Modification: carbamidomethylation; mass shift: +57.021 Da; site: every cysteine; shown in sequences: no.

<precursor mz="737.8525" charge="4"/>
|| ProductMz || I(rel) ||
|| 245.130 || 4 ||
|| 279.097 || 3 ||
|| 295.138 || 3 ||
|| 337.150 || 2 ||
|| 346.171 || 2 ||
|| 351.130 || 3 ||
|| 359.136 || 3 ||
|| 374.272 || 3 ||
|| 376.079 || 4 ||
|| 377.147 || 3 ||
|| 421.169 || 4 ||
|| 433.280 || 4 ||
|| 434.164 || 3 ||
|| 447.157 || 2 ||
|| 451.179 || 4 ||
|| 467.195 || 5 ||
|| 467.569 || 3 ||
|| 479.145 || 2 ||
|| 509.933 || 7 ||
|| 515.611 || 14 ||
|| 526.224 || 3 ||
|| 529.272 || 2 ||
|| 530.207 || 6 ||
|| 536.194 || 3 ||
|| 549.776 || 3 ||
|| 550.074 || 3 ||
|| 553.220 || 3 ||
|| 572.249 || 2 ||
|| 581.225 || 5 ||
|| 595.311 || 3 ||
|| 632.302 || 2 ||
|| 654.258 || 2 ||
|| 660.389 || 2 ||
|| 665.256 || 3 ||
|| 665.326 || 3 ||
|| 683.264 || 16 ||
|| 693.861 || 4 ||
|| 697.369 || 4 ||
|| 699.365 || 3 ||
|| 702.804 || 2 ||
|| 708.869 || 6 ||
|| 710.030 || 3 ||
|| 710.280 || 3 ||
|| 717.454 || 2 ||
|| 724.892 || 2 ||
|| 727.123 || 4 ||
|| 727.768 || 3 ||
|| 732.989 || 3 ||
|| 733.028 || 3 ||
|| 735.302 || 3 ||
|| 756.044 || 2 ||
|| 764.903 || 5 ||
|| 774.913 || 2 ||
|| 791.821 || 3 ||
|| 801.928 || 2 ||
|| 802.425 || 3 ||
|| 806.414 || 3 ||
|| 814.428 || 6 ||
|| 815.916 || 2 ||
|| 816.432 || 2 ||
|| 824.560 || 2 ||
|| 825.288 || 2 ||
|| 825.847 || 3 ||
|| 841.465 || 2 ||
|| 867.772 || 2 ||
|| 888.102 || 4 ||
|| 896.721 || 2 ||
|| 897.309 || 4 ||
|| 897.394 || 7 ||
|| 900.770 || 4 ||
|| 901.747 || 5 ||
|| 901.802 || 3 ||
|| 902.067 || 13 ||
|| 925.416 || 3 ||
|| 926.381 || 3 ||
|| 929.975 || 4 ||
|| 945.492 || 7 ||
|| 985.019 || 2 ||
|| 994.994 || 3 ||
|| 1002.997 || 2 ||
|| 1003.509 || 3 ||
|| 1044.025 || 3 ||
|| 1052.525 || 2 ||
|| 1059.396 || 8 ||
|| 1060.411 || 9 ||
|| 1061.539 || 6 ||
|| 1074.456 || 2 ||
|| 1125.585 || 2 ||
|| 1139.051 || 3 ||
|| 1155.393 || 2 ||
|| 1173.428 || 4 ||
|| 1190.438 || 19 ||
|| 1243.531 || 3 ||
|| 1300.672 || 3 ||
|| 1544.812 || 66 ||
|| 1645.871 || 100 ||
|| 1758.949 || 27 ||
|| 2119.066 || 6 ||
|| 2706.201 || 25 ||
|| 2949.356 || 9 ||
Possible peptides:
- AYDEGFFNDMITPFNGLEKDNNLRK: probable, 90%
Elemental formula: C131H194N34O42S
Error: -0.1 ppm
Share of listed intensity explained: 50%
Backbone bonds with an ion: 9 of 24
Annotation: y14+ (1645.87) | y13+ (1544.81) | y15+ (1758.95) | b10+ (1190.44) | b6+ (683.26) | y13+++ (515.61) | b9+ (1059.40) | y16++ (945.49) | y18+ (2119.07) | y14-H2O++ (814.43) | int MI (245.13) | b10-NH3+ (1173.43) | int FND (377.15) | b6-H2O+ (665.26) | b5+ (536.19) | b8-H2O+ (926.38) | int YD (279.10) | y11+ (1300.67) | y17++ (1003.00) | y19+++ (756.04) | int PFNGL (529.27)

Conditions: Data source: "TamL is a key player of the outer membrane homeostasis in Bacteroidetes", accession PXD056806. Organism: Flavobacterium johnsoniae. Digestion: trypsin. Acquisition was done on timsTOF Pro.